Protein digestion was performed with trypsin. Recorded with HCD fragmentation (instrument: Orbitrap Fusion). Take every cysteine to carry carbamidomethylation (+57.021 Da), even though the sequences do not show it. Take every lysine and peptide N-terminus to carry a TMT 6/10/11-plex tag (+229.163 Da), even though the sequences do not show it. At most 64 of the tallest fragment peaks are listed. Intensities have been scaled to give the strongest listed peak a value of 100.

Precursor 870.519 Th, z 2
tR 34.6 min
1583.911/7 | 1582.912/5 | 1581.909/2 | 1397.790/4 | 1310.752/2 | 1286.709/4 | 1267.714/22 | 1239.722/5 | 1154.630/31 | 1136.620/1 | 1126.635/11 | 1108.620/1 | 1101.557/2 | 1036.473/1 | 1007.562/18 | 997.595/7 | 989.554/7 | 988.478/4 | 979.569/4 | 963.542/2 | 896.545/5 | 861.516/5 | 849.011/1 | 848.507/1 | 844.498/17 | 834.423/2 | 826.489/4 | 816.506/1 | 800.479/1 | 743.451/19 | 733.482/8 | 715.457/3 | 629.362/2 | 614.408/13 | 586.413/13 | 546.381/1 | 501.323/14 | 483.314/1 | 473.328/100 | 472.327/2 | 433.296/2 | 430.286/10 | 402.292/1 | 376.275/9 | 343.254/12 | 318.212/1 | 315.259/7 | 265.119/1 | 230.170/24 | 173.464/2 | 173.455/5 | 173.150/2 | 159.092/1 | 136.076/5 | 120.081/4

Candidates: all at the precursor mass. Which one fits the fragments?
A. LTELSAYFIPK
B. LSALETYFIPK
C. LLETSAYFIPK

Select B (LSALETYFIPK).

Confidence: 0.99
Annotation:
120.081 immonium F
136.076 immonium Y
230.170 whole tag
265.119 internal TY
315.259 a1
343.254 b1
376.275 y1
402.292 a2
430.286 b2
473.328 y2
483.314 b3-H2O
501.323 b3
586.413 y3
614.408 b4
715.457 a5
733.482 y4
743.451 b5
816.506 a6
826.489 b6-H2O
844.498 b6
861.516 p-H2O++
896.545 y5
979.569 a7
989.554 b7-H2O
997.595 y6
1007.562 b7
1108.620 y7-H2O
1126.635 y7
1136.620 b8-H2O
1154.630 b8
1239.722 y8
1267.714 b9
1310.752 y9
1397.790 y10